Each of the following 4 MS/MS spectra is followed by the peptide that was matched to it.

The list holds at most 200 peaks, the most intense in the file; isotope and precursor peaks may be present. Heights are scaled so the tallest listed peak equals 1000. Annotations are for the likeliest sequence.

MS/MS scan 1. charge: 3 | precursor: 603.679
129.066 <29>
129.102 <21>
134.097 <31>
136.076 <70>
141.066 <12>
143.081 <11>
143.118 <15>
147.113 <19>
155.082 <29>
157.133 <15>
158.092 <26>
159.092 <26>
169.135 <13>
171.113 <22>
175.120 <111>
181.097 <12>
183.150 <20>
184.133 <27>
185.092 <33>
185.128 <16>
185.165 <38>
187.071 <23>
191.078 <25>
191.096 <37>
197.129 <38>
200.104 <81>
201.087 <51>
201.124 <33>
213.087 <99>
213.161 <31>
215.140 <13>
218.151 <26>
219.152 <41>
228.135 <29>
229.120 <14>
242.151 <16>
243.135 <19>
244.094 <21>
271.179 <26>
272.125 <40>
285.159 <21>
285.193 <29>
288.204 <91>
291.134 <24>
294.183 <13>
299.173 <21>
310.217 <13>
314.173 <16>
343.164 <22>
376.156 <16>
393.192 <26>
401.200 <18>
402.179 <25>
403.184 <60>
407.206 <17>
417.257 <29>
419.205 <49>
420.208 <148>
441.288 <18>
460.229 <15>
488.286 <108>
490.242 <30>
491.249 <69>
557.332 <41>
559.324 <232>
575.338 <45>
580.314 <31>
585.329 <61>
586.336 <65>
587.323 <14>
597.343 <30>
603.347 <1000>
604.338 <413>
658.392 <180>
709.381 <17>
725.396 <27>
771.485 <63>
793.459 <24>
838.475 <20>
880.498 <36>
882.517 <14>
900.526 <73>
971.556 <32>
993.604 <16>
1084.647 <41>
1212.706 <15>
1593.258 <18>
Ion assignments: y1 +R (175.12); y2 +L (288.20); y4 +AE (488.29); y5 +A (559.32); y6 +V (658.39); y7 +L (771.49); y8 +E (900.53); y9 +A (971.56); y10 +I (1084.65); y11 +Q (1212.71); b2 +GA (129.07); b3 +A (200.10); b7 (597.34); b8 +Q (725.40); b9 +I (838.48); y1-NH3 (158.09); y2-NH3 (271.18); y8-H2O (882.52); b7-NH3 (580.31); VAA internal (242.15); AAE internal (272.13); NAV internal (285.16); ALN internal (299.17); IAE internal (314.17)
Leading candidate: GAALNAVQIAELVAAELR
How sure: secure, 99%
Could also be: none close

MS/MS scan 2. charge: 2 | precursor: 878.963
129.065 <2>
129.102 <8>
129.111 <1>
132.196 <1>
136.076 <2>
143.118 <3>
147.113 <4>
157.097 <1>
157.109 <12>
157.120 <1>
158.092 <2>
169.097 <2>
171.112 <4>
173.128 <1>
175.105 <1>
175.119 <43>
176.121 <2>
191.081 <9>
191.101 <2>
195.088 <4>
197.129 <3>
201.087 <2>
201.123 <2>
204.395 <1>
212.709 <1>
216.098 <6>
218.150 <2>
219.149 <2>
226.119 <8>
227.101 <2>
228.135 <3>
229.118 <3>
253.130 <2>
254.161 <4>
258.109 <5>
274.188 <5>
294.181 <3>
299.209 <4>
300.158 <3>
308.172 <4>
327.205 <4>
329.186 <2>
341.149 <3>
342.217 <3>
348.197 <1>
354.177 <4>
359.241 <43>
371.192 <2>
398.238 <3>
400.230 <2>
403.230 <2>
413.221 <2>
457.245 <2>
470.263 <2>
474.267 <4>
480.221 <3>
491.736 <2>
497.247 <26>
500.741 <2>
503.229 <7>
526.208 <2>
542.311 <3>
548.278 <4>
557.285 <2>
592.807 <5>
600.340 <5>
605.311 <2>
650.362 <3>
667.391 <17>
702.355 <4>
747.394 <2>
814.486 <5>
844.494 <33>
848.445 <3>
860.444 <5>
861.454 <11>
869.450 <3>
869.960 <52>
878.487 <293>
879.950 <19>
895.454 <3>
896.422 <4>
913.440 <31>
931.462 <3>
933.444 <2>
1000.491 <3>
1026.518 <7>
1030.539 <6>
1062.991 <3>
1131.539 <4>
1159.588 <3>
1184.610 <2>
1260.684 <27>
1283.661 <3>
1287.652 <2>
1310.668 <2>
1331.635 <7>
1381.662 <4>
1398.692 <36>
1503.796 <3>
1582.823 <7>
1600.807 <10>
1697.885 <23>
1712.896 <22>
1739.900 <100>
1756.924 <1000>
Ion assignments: y1 +R (175.12); y3 +LA (359.24); y4 +D (474.27); y8 (844.49); y12 (1260.68); b2 +RP (254.16); b5 +AGD (497.25); b9 (913.44); b10++ +S (500.74); b11++ +L (557.29); b13 +AV (1283.66); b14 +D (1398.69); b16 +LA (1582.82); y1-H2O (157.11); y1-NH3 (158.09); y3-NH3 (342.22); y4-NH3 (457.25); b3-NH3 (308.17); b5-NH3 (480.22); b9-NH3 (896.42); b10-H2O++ (491.74); b11-H2O++ (548.28); b14-NH3 (1381.66); prec-H2O++ (869.96); prec (1756.92); PAG internal (226.12); DLA internal (300.16); PAGD internal (341.15); y1 isotope (176.12)
Leading candidate: RPAGDTVTDSLAVDLAR
How sure: probable, 90%
Could also be: none close

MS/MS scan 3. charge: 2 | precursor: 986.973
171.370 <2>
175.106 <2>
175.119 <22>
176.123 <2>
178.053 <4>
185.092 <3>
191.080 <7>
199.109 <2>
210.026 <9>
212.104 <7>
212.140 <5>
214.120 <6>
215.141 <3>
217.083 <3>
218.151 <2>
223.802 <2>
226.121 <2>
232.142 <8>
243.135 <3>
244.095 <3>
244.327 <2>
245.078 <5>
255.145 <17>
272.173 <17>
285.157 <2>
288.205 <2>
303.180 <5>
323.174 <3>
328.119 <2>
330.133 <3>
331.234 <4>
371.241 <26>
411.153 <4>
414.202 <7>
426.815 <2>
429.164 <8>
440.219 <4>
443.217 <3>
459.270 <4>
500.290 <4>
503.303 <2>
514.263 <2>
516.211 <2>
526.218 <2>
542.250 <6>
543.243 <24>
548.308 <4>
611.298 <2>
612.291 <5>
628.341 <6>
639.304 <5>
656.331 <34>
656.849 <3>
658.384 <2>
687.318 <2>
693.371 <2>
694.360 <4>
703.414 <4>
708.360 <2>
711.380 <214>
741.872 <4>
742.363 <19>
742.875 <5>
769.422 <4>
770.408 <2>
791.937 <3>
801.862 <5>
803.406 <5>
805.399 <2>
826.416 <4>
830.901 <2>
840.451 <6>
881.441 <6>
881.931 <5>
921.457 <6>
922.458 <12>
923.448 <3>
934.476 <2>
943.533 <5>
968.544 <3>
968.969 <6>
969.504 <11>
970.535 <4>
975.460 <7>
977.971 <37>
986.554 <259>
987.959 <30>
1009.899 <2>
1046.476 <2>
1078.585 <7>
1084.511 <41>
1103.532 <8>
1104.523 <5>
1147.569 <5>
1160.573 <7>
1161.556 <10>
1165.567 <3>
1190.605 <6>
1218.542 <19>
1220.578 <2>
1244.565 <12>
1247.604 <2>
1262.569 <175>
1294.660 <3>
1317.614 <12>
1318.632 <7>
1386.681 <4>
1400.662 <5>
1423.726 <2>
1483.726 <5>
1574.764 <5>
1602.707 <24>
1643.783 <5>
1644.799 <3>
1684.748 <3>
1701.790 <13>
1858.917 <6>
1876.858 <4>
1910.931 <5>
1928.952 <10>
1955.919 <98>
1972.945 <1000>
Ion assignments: y1 +R (175.12); y2 +P (272.17); y3 +V (371.24); y6 +PNE (711.38); y11++ (656.33); y14++ +GYE (830.90); b2 +NP (212.10); b11 (1262.57); b14 +PNE (1602.71); b14++ (801.86); b15 +V (1701.79); y2-NH3 (255.15); y6-H2O (693.37); y6-NH3 (694.36); y14-NH3 (1643.78); b5-NH3 (516.21); b11-H2O (1244.57); b15-NH3 (1684.75); a3 (285.16); prec-H2O++ (977.97); prec (1972.95); PNEV internal (440.22); ELRD internal (514.26); y1 isotope (176.12); y14-NH3 isotope (1644.80)
Leading candidate: NPTGYESELRDPNEVPR
How sure: probable, 90%
Could also be: none close

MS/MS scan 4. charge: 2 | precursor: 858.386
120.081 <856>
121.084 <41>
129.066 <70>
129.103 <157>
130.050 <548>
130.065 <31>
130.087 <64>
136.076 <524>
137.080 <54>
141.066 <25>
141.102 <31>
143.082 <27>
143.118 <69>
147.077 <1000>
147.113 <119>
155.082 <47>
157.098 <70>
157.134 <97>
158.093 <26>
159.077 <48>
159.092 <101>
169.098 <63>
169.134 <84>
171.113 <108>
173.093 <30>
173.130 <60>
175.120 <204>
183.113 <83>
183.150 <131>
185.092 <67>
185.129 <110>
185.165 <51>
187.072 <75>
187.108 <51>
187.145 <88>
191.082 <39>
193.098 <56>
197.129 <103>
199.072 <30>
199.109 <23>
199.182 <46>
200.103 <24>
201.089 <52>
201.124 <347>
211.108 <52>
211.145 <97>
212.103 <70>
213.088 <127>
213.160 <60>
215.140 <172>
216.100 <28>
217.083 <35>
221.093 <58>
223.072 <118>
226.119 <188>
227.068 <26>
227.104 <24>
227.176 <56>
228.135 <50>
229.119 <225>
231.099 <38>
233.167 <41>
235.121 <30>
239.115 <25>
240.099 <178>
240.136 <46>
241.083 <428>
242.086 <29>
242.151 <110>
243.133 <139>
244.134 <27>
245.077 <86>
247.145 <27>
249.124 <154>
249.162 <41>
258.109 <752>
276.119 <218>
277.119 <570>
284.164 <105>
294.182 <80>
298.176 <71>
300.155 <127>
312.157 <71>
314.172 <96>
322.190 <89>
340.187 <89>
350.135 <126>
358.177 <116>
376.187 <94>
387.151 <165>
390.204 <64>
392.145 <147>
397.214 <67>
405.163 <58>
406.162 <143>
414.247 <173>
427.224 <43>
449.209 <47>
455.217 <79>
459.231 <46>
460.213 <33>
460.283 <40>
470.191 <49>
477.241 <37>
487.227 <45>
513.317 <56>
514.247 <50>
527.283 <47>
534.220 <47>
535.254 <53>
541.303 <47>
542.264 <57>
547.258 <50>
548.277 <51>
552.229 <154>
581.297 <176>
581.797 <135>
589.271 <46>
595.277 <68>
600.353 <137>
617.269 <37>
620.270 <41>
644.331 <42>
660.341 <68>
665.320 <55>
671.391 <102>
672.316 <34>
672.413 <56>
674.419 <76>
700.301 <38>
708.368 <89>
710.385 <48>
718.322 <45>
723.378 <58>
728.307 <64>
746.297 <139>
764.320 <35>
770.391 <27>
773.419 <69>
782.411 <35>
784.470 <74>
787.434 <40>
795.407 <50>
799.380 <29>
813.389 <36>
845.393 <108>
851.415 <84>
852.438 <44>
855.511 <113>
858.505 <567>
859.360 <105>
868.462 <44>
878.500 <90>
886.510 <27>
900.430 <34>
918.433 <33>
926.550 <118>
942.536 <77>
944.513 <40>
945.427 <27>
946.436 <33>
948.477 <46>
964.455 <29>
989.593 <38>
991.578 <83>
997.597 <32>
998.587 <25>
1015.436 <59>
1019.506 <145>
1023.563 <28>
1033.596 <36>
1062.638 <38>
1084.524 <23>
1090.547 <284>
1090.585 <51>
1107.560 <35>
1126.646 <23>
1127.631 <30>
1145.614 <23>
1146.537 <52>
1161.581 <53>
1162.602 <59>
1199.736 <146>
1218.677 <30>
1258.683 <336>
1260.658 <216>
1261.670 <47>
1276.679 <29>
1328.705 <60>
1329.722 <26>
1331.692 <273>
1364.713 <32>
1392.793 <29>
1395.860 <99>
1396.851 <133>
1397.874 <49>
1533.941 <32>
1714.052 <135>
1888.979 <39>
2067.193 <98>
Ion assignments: y1 +Q (147.08); y2 +E (276.12); y3 +E (405.16); y4 +F (552.23); y5 +L (665.32); b2 +EV (229.12); b3 +F (376.19); y1-H2O (129.07); y1-NH3 (130.05); y2-H2O (258.11); y3-H2O (387.15); y4-H2O (534.22); b2-H2O (211.11); b3-H2O (358.18); b7-H2O (746.30); b11-H2O (1146.54); a2 (201.12); LFE internal (390.20); FED internal (392.15); FEE internal (406.16); imm(F) (120.08); imm(F) isotope (121.08)
Leading candidate: EVFEDGSVTSLFEEQ
How sure: probable, 90%
Could also be: none close

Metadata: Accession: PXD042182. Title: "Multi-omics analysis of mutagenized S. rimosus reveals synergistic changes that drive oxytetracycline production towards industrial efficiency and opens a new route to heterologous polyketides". Species: Streptomyces rimosus subsp. rimosus. Glass-bead lysis in ammonium bicarbonate, trifluoroethanol, DTT/iodoacetamide, trypsin digestion, SepPak cleanup; nanoLC C18 67 min gradient on Q Exactive Plus, data-dependent top 10 HCD; MaxQuant label-free quantification. Enzyme: trypsin. The software merged each recognised isotope cluster into one peak at charge 1.